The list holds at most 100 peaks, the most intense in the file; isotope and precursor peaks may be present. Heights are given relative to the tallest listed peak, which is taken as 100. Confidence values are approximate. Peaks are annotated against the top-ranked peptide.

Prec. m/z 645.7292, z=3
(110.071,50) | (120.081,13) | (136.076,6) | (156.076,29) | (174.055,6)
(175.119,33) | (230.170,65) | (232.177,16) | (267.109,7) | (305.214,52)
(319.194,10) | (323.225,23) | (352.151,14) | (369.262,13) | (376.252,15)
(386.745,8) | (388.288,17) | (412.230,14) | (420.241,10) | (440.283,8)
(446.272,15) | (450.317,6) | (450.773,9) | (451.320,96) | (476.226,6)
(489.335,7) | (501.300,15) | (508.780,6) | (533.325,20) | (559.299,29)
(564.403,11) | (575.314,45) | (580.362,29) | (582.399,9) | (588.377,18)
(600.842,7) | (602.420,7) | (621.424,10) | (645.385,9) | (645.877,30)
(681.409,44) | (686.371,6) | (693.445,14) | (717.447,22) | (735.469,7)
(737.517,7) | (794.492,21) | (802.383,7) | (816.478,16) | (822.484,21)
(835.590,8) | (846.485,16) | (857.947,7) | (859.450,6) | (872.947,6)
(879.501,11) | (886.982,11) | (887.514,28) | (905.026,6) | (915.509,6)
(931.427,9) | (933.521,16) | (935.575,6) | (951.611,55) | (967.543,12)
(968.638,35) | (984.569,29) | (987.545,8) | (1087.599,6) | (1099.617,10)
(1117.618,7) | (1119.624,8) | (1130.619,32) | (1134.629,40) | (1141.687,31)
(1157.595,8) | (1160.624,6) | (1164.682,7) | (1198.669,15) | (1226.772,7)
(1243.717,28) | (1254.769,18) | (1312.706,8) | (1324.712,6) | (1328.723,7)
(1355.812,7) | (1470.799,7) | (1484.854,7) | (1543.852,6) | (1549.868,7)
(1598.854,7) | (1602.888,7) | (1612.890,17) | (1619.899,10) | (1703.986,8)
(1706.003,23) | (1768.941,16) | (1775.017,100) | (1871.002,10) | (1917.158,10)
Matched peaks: 451.320 is y1; 580.362 is y2; 681.409 is y3; 794.492 is y4; 984.569 is y5; 1198.669 is y7; 737.517 is b1; 369.262 is b1++; 951.611 is b3; 1141.687 is b4; 1254.769 is b5; 1355.812 is b6; 1484.854 is b7; 967.543 is y5-NH3; 1226.772 is a5; 305.214 is whole tag
Assignment: [TMTpro]-K[TMTpro]VDW[Trp->Kynurenin]LTEK[TMTpro] [0.90]
Monoisotopic mass: 1934.1658 Da | Cleavages seen: 6 of 7 | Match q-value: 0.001 | Measured neutral mass: 1934.166 Da

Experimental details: The origin of the sample is Mus musculus. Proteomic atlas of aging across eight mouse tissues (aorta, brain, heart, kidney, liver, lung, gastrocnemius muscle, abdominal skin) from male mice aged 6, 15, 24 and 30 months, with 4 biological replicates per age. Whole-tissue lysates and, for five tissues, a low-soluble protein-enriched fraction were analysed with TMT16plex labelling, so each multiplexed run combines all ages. Sample conditions: strain: C57BL/6J; genotype: wild type; mixed in run: ages 6, 15, 24 and 30 months. For digestion, trypsin was used. The peptides were measured on Orbitrap Fusion Lumos.